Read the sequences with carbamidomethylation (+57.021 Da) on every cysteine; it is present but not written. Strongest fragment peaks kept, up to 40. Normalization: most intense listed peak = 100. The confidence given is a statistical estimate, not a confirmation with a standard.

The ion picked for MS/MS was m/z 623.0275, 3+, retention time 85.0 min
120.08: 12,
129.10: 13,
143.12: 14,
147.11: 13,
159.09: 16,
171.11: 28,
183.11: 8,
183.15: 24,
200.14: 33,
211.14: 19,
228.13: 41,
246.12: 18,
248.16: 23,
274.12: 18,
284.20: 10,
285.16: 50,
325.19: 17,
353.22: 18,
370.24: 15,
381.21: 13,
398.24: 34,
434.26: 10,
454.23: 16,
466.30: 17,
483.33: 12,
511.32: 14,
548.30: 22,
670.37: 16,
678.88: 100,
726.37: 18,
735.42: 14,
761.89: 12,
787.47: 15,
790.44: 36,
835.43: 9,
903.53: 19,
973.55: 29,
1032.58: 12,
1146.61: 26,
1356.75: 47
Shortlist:
1. LGLNIPLNEIK(gg)NSVTK 0.99
Molecular formula: C82H143N23O26
Error: +1.7 ppm
Matched intensity: 77%
Bond coverage: 11 of 15
Measured neutral mass: 1866.061 Da
Stretches of unproven order: L1-G2, P6-L7, N8-E9, S13-V14
Peak labels:
* 129.10 = y1-H2O
* 143.12 = a2
* 147.11 = y1
* 171.11 = b2
* 183.15 = int IP-CO
* 200.14 = int LN-CO
* 211.14 = int IP
* 228.13 = int LN
* 248.16 = y2
* 284.20 = b3
* 285.16 = int GLN
* 325.19 = int NIP
* 370.24 = a4
* 381.21 = b4-NH3
* 398.24 = b4
* 434.26 = y4
* 454.23 = int PLNE
* 483.33 = a5
* 511.32 = b5
* 548.30 = y5
* 670.37 = y11-NH3(2+)
* 678.88 = y11(2+)
* 735.42 = y12(2+)
* 790.44 = y6
* 903.53 = y7
* 1146.61 = y9
* 1356.75 = y11

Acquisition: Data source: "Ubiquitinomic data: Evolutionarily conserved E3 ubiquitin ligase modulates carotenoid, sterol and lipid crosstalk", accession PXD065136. This one is from Phaffia rhodozyma. The sample: strain: CBS 6938; genotype: wild type; material: cells; time: 12 h culture; extract: K-ε-GG ubiquitin remnant peptide enrichment. Digestion enzyme: trypsin. Which instrument and fragmentation? Q Exactive HF-X and HCD.